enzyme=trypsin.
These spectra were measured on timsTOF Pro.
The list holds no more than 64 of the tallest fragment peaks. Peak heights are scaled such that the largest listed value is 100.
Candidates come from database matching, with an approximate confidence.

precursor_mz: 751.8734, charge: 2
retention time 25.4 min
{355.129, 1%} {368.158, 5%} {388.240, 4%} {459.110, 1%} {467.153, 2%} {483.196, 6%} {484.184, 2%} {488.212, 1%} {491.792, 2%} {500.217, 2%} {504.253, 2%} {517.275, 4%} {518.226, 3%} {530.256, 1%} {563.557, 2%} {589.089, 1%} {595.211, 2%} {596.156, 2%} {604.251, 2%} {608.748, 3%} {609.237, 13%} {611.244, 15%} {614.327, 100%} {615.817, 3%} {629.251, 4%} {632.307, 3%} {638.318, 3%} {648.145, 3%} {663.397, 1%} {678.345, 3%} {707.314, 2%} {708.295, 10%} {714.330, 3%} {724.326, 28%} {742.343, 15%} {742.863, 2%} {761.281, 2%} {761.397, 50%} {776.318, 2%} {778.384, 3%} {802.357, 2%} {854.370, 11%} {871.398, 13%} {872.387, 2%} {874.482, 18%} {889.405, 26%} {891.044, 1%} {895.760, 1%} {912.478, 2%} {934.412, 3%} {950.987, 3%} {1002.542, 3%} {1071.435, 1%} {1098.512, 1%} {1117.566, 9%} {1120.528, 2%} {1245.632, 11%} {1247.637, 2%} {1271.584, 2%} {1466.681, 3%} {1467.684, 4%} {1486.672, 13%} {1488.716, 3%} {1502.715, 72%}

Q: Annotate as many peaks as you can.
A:
y_6 614.33
y_7 761.40
b_6-H2O 724.33
b_7 889.41
y_8 874.48
b_6 742.34
b_5-H2O 611.24
b_7-H2O 871.40
y_11 1245.63
y_10 1117.57
b_3-H2O 368.16
b_5 629.25
y_5 517.28
y_9 1002.54
y_12-H2O++ 678.35
b_7-NH3 872.39
precursor-H2O++ 742.86
b_11 1271.58

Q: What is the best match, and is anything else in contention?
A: EQQDQLFPEGVGR
Estimated confidence: confident
Other candidates: none found

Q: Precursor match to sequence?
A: The mass error is +10.7 ppm, as the calculated m/z is 751.8653.

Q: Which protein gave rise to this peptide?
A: Small ribosomal subunit protein mS29 (AM588_10009500, A0A0W8DF35), residues 177 to 189 (shared; other genes: 3).

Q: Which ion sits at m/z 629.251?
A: That peak, m/z 629.251, is b_5: the first 5 residues (EQQDQ), charge 1+.

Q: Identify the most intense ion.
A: Assignment for m/z 614.327: y_6, i.e. the last 6 residues (PEGVGR), charge 1+.